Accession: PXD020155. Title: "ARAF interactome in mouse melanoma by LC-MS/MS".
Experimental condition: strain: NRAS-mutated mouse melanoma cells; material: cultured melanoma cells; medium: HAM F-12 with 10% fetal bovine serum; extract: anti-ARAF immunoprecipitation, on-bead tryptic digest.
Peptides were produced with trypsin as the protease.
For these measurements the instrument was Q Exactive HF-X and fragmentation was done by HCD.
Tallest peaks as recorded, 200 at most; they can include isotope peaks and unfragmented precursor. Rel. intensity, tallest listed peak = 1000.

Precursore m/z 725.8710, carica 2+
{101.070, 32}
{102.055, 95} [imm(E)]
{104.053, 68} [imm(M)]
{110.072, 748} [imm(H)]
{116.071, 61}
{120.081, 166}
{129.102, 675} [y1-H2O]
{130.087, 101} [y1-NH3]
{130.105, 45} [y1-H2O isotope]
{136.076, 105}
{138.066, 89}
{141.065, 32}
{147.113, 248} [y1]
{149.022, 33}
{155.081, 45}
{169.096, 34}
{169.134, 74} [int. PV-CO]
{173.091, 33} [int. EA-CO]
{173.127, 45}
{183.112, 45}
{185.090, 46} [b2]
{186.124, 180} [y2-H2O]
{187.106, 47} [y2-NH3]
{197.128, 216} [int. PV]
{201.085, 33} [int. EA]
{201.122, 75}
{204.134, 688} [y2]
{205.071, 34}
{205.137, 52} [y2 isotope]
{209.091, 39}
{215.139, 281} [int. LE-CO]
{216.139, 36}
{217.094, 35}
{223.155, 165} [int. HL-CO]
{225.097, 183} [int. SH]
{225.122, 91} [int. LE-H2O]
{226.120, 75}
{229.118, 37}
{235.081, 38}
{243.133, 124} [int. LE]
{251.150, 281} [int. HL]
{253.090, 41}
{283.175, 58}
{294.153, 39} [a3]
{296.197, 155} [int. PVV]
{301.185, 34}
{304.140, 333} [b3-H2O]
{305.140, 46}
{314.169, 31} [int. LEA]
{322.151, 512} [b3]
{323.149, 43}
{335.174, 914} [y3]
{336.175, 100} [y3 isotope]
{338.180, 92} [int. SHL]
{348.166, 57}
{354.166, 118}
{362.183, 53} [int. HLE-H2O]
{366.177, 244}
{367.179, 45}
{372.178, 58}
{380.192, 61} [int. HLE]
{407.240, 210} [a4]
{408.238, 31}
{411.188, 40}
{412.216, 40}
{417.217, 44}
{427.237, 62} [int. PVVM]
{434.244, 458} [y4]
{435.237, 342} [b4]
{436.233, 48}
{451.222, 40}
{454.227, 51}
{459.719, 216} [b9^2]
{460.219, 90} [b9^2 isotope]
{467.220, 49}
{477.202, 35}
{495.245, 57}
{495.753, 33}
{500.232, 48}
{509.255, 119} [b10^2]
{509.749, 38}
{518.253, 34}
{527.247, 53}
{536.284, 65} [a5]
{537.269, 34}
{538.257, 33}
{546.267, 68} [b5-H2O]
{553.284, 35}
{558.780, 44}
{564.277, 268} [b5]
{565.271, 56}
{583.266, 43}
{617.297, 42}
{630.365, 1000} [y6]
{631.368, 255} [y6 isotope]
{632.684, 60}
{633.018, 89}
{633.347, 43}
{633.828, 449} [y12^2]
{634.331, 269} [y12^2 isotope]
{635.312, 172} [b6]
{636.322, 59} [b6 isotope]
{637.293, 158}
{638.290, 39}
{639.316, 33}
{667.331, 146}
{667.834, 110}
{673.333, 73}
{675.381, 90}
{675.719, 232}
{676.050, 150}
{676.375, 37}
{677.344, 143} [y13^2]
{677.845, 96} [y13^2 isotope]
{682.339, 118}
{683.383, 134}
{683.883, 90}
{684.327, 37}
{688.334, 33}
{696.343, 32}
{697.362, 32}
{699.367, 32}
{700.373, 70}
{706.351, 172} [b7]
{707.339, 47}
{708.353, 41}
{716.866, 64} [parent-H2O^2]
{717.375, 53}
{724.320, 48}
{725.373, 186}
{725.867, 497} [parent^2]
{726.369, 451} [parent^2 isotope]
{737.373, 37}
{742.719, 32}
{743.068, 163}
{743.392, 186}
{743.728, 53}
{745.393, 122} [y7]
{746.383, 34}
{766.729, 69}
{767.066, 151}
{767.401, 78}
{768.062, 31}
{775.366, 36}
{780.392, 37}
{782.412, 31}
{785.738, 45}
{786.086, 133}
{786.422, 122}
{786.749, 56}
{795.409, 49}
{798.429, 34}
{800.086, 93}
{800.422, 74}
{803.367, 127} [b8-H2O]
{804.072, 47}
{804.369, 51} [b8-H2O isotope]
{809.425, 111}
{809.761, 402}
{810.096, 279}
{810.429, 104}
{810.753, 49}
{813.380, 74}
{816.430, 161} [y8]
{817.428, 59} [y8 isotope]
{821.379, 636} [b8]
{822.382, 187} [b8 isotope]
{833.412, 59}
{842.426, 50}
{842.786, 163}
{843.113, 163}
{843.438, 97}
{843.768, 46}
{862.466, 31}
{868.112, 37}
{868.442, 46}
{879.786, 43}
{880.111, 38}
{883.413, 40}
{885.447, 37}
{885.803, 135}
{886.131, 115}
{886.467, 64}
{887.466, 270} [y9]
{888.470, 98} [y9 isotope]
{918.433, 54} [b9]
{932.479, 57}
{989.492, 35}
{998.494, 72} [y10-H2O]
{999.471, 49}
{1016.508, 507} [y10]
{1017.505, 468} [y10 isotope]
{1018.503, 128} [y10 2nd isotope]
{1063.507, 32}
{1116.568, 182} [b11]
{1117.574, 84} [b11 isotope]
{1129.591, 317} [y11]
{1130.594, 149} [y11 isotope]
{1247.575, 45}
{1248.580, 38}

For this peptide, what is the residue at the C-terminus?
It is lysine (K).

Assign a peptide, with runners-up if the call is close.
PSHLEAADPVVMGK (0.99)